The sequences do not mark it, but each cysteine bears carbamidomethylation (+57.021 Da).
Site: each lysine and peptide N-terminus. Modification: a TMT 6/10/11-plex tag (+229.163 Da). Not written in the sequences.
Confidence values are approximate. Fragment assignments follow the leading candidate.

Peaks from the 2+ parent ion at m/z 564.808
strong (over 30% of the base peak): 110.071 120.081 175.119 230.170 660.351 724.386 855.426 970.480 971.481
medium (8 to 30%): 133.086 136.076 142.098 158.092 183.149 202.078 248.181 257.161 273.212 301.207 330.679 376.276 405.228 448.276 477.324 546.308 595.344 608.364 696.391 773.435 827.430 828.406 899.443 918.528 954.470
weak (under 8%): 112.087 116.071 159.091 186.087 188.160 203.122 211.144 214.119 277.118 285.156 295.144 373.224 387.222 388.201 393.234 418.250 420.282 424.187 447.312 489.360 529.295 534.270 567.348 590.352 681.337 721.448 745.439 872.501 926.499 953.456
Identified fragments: y1 +R = 175.12 | y3 +MV = 405.23 | y4 +E = 534.27 | y5 +F = 681.34 | y6 +F = 828.41 | b1 +A = 301.21 | b2 +F = 448.28 | b3 +F = 595.34 | b4 +E = 724.39 | b5 +M = 855.43 | y1-17 = 158.09 | y2-17 = 257.16 | y3-17 = 388.20 | a1 = 273.21 | a2 = 420.28 | a3 = 567.35 | a4 = 696.39 | a5 = 827.43 | int FFE = 424.19 | R-17 immonium = 112.09 | F immonium = 120.08 | tag ion = 230.17
Candidates, best first:
1) AFFEMVR [0.99]
Modified residues: only the fixed ones
Formula: C50[13C]4H82N11[15N]O12S
Bond coverage: 6 of 6
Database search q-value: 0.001
Protein match: DNA polymerase III subunit alpha (EU348_08410, A0A411DLM8)

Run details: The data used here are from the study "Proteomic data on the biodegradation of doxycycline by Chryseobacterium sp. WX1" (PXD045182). The specimen is from Chryseobacterium sp. P567. Experimental condition: strain: WX1; material: cells; time: 24 h; medium: doxycycline degradation medium. The proteins were cleaved with trypsin. Peptides were fragmented with HCD and the spectra were recorded on Orbitrap Exploris 480.